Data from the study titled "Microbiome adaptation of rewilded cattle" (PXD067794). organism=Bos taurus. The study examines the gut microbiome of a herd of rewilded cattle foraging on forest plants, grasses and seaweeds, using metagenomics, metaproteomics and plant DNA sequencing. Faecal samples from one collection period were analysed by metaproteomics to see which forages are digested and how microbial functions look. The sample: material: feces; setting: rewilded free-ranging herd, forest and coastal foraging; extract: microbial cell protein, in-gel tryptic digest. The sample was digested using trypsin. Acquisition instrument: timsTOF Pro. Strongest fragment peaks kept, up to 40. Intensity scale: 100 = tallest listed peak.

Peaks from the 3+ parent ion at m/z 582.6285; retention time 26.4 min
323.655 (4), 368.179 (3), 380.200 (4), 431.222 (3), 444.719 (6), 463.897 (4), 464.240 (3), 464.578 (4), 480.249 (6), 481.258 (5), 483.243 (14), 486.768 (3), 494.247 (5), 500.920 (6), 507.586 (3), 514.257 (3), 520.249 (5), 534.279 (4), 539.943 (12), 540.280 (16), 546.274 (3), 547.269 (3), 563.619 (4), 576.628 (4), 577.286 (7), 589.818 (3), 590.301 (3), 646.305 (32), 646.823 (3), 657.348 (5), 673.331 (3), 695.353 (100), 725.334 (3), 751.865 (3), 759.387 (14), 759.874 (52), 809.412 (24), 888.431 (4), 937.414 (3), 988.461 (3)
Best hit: GAVEPDRYVLYGNHR
P(correct): 0.99
PTMs: none | Elemental formula: C77H116N24O23 | Error: -0.5 ppm | Measured neutral mass: 1744.864 Da | Order taken from the database: D6-Y8, G12-R15
Ion assignments: y5^2 323.655, y6^2 380.200, b8^2 444.719, y4 483.243, b9^2 494.247, y13^3 539.943, y13^3 M+1 540.280, y14^3 563.619, p-18^3 576.628, y5 646.305, y10^2 646.823, y11^2 695.353, y6 759.387, y12^2 759.874, y13^2 809.412, b8 888.431